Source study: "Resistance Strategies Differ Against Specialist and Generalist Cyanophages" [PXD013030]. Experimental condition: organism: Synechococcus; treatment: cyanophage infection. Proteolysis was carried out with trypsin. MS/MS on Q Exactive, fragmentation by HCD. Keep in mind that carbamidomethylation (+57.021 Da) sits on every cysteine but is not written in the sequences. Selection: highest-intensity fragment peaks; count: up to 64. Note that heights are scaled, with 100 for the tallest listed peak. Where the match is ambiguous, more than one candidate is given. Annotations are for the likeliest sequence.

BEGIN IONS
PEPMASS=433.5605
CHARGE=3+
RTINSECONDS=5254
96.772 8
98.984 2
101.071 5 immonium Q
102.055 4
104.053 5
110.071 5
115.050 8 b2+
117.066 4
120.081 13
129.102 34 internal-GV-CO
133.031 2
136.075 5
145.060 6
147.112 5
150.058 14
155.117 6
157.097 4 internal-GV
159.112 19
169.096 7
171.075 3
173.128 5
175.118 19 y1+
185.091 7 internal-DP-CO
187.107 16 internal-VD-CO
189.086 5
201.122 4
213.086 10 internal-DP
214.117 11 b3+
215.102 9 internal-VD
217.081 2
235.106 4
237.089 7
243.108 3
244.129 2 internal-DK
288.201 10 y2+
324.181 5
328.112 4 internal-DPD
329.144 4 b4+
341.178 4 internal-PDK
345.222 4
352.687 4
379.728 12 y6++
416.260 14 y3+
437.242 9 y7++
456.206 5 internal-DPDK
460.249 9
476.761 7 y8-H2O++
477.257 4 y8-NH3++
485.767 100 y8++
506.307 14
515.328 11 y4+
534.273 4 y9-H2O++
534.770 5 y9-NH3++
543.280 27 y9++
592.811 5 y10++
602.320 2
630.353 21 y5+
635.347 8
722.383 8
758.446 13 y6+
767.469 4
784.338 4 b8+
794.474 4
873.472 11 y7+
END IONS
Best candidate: GGVDPDKDVQIR - 99%
Matched intensity: 67%
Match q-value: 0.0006
Residues the ladder does not order: none